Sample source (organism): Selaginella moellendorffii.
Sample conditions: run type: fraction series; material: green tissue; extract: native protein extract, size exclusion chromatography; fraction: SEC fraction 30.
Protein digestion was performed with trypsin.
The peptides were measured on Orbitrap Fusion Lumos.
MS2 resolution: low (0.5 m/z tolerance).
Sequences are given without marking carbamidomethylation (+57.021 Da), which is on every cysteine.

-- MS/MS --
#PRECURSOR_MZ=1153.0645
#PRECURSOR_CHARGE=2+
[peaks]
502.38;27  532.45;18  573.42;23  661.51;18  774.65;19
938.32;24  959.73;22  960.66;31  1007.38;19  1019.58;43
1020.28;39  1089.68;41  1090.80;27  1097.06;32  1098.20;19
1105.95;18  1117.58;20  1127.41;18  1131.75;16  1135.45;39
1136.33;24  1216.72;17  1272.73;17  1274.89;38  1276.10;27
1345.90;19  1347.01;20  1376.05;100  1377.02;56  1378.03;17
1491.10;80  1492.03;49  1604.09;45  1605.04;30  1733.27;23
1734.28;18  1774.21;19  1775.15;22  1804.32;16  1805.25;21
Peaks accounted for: 532.45 [y4]; 661.51 [y5]; 774.65 [y6]; 960.66 [y8]; 1089.68 [y9]; 1274.89 [y11]; 1376.05 [y12]; 1491.10 [y13]; 1604.09 [y14]; 1733.27 [y15]; 1804.32 [y16]; 938.32 [y17^2]; 502.38 [b5]; 573.42 [b6]; 1216.72 [b12]; 1345.90 [b13]; 1774.21 [b17]; 1090.80 [y9 13C]; 1347.01 [b13 13C]; 1377.02 [y12 13C]; 1492.03 [y13 13C]; 1605.04 [y14 13C]; 1734.28 [y15 13C]; 1775.15 [b17 13C]; 1805.25 [y16 13C]
Rank 1: [Acetyl]-ASTEAAELDTGKESVLEWAQK
Posterior probability: 99%
Mods: acetylation on the N-terminus | Chemical formula: C99H157N25O38 | Mass error: +1.0 ppm | Bonds covered: 12 of 20 | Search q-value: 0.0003 | Neutral mass: 2304.114 Da